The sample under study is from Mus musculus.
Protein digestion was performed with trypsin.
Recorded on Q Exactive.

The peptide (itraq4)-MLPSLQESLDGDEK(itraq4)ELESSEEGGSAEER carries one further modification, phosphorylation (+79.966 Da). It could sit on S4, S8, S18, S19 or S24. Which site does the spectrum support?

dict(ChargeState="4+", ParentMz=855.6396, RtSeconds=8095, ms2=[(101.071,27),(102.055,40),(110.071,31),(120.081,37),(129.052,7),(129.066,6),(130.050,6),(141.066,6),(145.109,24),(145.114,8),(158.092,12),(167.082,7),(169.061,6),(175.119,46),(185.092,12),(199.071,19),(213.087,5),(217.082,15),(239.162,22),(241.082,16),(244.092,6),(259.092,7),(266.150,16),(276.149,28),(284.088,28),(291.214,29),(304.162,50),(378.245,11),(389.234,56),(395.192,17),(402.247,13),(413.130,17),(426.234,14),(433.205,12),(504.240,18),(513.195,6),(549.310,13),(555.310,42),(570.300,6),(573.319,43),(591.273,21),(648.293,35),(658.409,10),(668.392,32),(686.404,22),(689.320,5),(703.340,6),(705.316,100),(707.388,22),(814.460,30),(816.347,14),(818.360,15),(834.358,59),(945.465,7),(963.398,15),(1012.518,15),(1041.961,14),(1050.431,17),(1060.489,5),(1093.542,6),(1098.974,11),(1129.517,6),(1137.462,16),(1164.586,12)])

Supporting ion data: b4 at 573.319, b5 at 686.404 and b6 at 814.460. Fit: S8, not S4. S8 accounts for y19(2+) at 1098.974 and y11 at 1137.462, which S18 cannot do. S8, not S19, is consistent with y10 at 1050.431, y19(2+) at 1098.974 and y11 at 1137.462. The modification lies on S8, hence (itraq4)-MLPSLQES(ph)LDGDEK(itraq4)ELESSEEGGSAEER.

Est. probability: 0.98
Identified fragments:
175.12,y1
304.16,y2
433.21,y3
504.24,y4
591.27,y5
648.29,y6
705.32,y7
834.36,y8
963.40,y9
1050.43,y10
1137.46,y11
1098.97,y19(2+)
276.15,b1
389.23,b2
573.32,b4
686.40,b5
814.46,b6
158.09,y1-17
816.35,y8-18
555.31,b4-18
668.39,b5-18
1012.52,b8-98
658.41,a5
167.08,int PS-18
185.09,int PS
199.07,int ES-18
217.08,int ES
241.08,int EE-18
244.09,int EGG
259.09,int EE
402.25,int EK(itraq4)
426.23,int PSLQ
101.07,imm(Q)
102.06,imm(E)
145.11,tag ion